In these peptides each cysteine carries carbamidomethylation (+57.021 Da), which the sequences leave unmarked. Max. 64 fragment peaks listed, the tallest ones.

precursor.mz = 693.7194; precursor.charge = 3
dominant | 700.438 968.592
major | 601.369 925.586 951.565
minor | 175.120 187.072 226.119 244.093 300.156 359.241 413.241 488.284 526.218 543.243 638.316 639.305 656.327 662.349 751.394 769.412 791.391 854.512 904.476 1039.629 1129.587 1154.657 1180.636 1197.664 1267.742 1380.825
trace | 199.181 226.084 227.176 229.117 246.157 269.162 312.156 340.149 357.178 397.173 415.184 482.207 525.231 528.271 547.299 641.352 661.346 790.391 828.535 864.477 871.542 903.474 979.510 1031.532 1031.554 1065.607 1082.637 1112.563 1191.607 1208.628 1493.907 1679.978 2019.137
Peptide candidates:
#1 QDIGEILIDNPK[+43.0058]VLELAR (confidence 0.90)
PTMs: carbamylation on K12 | Formula: C91H155N25O30 | Precursor error: -0.4 ppm | Matched intensity: 71% | Bonds covered: 15 of 17 | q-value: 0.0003
Explained peaks: 175.120 is y1+, 187.072 is int GE, 199.181 is int IL-CO, 226.084 is b2-H2O+, 227.176 is int IL, 229.117 is int DI, 244.093 is b2+, 246.157 is y2+, 269.162 is int PK[+43.0058], 300.156 is int IGE, 340.149 is b3-NH3+, 357.178 is b3+, 359.241 is y3+, 397.173 is b4-NH3+, 413.241 is int IGEI, 415.184 is int DIGE, 488.284 is y4+, 525.231 is b5-H2O+, 526.218 is b5-NH3+, 543.243 is b5+, 601.369 is y5+, 638.316 is b6-H2O+, 639.305 is b6-NH3+, 656.327 is b6+, 700.438 is y6+, 751.394 is b7-H2O+, 769.412 is b7+, 854.512 is y7-NH3+, 871.542 is y7+, 951.565 is y8-NH3+, 968.592 is y8+, 979.510 is b9-H2O+, 1065.607 is y9-NH3+, 1082.637 is y9+, 1180.636 is y10-NH3+, 1197.664 is y10+, 1208.628 is b11+

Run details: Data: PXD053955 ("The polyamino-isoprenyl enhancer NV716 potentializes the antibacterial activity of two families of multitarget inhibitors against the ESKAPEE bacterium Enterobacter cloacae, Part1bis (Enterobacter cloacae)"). Source species: Enterobacter cloacae. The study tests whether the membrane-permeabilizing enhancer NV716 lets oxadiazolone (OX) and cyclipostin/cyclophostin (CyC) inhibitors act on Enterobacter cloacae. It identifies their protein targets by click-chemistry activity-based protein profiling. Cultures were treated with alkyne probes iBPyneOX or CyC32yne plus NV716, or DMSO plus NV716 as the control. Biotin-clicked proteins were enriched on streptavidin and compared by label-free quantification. Experimental condition: strain: ATCC 23355; material: cell lysate; extract: streptavidin enrichment of click-labelled proteins. The digesting enzyme was trypsin. Note that the instrument was Q Exactive Plus. Multiply charged fragments may be listed at their singly charged m/z, since the data were charge-deconvoluted.